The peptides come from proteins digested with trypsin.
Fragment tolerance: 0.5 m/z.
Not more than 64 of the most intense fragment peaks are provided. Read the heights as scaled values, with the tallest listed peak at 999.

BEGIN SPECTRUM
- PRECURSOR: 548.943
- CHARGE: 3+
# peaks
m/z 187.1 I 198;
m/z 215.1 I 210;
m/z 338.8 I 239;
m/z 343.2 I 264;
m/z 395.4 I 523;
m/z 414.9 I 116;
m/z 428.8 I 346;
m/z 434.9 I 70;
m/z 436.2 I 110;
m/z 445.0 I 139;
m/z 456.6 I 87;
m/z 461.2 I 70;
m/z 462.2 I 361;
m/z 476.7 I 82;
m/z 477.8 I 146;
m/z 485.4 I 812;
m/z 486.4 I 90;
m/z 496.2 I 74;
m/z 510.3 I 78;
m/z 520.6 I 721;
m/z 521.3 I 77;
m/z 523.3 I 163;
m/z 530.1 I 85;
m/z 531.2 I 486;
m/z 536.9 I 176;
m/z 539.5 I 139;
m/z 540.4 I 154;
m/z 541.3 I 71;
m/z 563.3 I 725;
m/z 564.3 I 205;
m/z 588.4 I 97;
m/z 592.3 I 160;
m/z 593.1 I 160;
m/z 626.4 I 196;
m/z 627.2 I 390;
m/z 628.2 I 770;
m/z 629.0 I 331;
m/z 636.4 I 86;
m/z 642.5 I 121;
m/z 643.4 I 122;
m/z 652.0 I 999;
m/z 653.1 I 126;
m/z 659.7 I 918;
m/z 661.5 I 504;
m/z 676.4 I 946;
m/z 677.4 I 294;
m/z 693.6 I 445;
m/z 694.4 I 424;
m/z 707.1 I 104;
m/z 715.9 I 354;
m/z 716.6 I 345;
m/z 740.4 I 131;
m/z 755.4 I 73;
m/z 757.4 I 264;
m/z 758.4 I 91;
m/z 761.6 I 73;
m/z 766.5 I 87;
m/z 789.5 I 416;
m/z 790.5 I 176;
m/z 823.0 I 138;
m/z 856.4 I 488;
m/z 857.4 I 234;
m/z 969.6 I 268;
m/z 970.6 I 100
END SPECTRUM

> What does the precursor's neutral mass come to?
1643.807 Da, where the mass equals 3 times (m/z − 1.00728).

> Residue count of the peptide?
Peptide length = 15 residues.

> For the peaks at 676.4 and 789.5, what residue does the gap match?
That is a gap of 113.1, so it matches leucine or isoleucine (L/I) (residue mass 113.1).

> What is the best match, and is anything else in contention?
DVQPGEMVIITEEGK
Match probability: 99%

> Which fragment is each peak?
652.0 y12²⁺, 676.4 y6, 485.4 b9²⁺, 563.3 y5, 395.4 y7²⁺, 856.4 b8, 789.5 y7, 462.2 y4, 715.9 y13²⁺, 428.8 b8²⁺, 677.4 y6 M+1, 969.6 b9, 757.4 b7, 343.2 b3, 338.8 y6²⁺, 857.4 b8 M+1, 215.1 b2, 564.3 y5 M+1, 187.1 a2 or y2-NH3, 626.4 b6, 790.5 y7 M+1, 592.3 b11²⁺, 445.0 y8²⁺, 970.6 b9 M+1, 758.4 b7 M+1, 510.3 y9²⁺

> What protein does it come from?
amidophosphoribosyltransferase (CHLRE_05g234638v5, A0A2K3DSL4), residues 316 to 330.

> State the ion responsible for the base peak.
The ion y12²⁺ accounts for m/z 652.0: the last 12 residues (PGEMVIITEEGK), charge 2+.